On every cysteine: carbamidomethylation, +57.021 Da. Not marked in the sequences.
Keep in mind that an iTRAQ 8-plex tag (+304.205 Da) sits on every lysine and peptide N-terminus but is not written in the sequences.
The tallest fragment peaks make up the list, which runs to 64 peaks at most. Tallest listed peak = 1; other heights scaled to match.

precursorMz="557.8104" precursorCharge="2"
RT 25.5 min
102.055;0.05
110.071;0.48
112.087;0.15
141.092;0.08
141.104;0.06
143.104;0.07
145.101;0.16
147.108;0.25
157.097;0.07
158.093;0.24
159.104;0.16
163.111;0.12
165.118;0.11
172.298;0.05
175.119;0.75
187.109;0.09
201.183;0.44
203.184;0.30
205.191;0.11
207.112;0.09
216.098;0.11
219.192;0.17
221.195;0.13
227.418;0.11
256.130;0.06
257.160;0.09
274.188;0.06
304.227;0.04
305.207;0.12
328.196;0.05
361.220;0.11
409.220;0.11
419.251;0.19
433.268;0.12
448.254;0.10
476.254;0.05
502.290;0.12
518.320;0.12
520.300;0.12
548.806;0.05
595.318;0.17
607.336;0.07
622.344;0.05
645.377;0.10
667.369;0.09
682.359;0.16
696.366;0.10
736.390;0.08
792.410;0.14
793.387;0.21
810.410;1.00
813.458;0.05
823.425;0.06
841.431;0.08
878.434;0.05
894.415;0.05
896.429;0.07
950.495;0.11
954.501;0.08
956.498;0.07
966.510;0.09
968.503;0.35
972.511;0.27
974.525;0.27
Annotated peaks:
- 175.119: y1
- 274.188: y2
- 361.220: y3
- 448.254: y4
- 595.318: y5
- 696.366: y6
- 419.251: b1
- 520.300: b2
- 667.369: b3
- 841.431: b5
- 158.093: y1-NH3
- 257.160: y2-NH3
- 502.290: b2-H2O
- 736.390: b4-H2O
- 823.425: b5-H2O
- 548.806: p-H2O^2
- 112.087: imm R-NH3
Sequences that fit:
  NTFSSVR, probability 99%
Formula: C41[13C]7H79N14[15N]O15 | Calculated monoisotopic mass: 1113.6085 Da | Precursor error: -2.0 ppm | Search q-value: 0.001 | Neutral mass: 1113.606 Da | Order taken from the database: none

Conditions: The sample under study is from Capra hircus. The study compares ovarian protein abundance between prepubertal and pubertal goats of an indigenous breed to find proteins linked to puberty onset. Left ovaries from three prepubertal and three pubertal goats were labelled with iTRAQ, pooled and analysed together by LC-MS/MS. Conditions of this sample: strain: Anhui white goat; material: ovary; itraq mix: prepubertal and pubertal ovaries. The sample was digested using trypsin. The instrument was Q Exactive HF.